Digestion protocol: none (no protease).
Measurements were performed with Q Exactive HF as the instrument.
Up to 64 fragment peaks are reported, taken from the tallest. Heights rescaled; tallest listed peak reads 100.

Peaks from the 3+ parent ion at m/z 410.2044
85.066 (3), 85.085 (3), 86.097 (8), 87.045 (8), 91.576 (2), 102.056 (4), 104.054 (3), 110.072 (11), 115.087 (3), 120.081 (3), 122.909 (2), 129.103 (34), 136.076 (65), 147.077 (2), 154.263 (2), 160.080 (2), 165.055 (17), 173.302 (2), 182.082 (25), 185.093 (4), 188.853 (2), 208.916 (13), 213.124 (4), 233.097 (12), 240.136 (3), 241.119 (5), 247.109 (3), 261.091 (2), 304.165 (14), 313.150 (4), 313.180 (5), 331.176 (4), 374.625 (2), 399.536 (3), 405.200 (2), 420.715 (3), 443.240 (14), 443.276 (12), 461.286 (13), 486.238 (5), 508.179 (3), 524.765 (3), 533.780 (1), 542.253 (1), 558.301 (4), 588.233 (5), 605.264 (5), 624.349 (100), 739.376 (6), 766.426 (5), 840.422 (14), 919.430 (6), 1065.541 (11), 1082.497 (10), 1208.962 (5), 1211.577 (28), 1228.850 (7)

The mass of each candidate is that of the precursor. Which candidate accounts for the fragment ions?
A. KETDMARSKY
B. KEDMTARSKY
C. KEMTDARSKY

C = KEMTDARSKY. Ion matches (b and y): 5 for A, 5 for B and 8 for C.

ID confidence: almost certain
Marked peaks:
  102.056 imm. E
  104.054 imm. M
  136.076 imm. Y
  147.077 y2-NH3++
  182.082 y1
  233.097 internal-MT
  240.136 b2-H2O
  241.119 b2-NH3
  261.091 internal-EM
  304.165 y5-NH3++
  420.715 y7++
  443.276 internal-ARSK
  486.238 y8++
  588.233 b5-NH3
  605.264 b5
  624.349 y5
  739.376 y6
  840.422 y7
  919.430 b8
  1082.497 y9-H2O